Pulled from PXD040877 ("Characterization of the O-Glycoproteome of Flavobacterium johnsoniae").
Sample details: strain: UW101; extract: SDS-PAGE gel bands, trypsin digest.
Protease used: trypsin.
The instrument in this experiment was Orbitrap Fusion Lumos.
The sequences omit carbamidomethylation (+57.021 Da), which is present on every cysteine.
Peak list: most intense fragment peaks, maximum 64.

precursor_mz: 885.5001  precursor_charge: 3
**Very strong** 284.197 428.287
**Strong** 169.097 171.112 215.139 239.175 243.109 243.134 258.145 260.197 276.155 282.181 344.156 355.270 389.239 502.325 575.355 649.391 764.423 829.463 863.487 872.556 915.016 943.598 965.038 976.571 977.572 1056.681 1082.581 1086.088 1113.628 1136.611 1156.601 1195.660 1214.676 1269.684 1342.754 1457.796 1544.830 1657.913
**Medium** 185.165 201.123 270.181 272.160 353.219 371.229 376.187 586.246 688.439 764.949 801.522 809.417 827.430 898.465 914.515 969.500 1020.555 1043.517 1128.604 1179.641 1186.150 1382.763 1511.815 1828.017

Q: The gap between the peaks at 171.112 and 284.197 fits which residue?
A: The match is leucine or isoleucine (L/I): gap 113.085, residue mass 113.084.

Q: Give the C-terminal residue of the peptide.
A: Lysine, i.e. K.

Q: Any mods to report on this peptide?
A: Modifications to report: none.

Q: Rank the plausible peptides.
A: IGIVTNQTGILSDKTHLVDFLLEK
Match confidence: near certain, 99%

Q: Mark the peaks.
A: 276.16 [y2 +EK], 389.24 [y3 +L], 502.33 [y4 +L], 649.39 [y5 +F], 764.42 [y6 +D], 863.49 [y7 +V], 976.57 [y8 +L], 1113.63 [y9 +H], 1214.68 [y10 +T], 1457.80 [y12 +DK], 1544.83 [y13 +S], 1657.91 [y14 +L], 829.46 [y14++], 1828.02 [y16 +GI], 914.52 [y16++], 965.04 [y17++ +T], 1086.09 [y19++ +NQ], 1136.61 [y20++ +T], 1186.15 [y21++ +V], 171.11 [b2 +IG], 284.20 [b3 +I], 258.15 [y2-H2O], 371.23 [y3-H2O], 1020.56 [y18-NH3++], 201.12 [int. VT], 243.11 [int. NQ], 270.18 [int. GIV], 272.16 [int. TGI], 344.16 [int. TNQ], 376.19 [int. DFL], 915.02 [y16++ 13C], 977.57 [y8 13C]
Looks chimeric with: IENNDKLAALLFPALK, 2+, precursor 885.51. Ions: 243.13 [b2], 260.20 [y2], 428.29 [y4], 575.36 [y5], 586.25 [b5], 688.44 [y6], 801.52 [y7], 827.43 [b7], 872.56 [y8], 898.47 [b8], 943.60 [y9], 969.50 [b9], 1056.68 [y10], 1082.58 [b10], 1195.66 [b11]